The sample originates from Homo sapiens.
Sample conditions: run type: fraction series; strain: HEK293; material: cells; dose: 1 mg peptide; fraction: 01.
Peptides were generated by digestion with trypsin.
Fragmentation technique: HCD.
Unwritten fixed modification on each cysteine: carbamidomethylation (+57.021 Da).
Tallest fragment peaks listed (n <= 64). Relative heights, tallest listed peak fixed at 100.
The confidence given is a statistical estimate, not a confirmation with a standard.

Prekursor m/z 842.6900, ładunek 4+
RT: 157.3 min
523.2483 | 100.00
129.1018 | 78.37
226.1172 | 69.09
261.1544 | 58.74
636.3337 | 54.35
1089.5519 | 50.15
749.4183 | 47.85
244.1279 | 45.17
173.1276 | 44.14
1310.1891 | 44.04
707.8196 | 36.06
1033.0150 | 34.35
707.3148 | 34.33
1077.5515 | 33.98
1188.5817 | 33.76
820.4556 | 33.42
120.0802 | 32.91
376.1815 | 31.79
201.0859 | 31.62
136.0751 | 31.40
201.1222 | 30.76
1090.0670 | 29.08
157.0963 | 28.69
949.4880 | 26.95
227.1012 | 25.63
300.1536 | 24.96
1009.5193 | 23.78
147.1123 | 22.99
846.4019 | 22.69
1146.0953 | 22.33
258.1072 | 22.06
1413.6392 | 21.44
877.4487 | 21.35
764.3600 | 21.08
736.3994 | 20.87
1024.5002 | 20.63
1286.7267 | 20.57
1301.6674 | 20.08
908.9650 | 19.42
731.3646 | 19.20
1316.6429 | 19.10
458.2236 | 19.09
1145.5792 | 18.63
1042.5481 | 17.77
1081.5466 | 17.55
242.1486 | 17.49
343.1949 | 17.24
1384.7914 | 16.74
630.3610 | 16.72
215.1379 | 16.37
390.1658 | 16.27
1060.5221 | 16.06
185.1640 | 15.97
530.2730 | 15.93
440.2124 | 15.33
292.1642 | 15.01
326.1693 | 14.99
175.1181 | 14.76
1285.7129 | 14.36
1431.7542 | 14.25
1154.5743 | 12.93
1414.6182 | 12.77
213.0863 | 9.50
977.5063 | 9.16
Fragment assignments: {"y1": 147.1123, "y2": 261.1544, "y3": 376.1815, "y4": 523.2483, "y5": 636.3337, "y6": 749.4183, "y7": 820.4556, "y8": 949.4880, "y9": 1077.5515, "y12": 1431.7542, "y16^2": 977.5063, "b2": 244.1279, "b3": 343.1949, "b4": 458.2236, "b10": 1188.5817, "b11": 1301.6674, "b17^2": 1033.0150, "b18^2": 1089.5519, "b19^2": 1146.0953, "b22^2": 1310.1891, "y1-H2O": 129.1018, "y9-NH3": 1060.5221, "y9-H2O^2": 530.2730, "y11-H2O": 1285.7129, "b2-H2O": 226.1172, "b4-H2O": 440.2124, "b6-H2O": 731.3646, "b17-NH3^2": 1024.5002, "EA internal": 201.0859, "QL internal": 242.1486, "EQ internal": 258.1072, "YK internal": 292.1642, "immonium F": 120.0802, "immonium Y": 136.0751, "y11-H2O iso1": 1286.7267}
Interpretation: (carb)-SIVDYKPNLDLLEQQHQLIQEALIFDNK, firm, 99%
Modifications: carbamylation on the N-terminus
Chemical formula: C151H239N39O48
Theoretical neutral mass: 3366.7460 Da
Error: -4.5 ppm
Matched intensity: 65%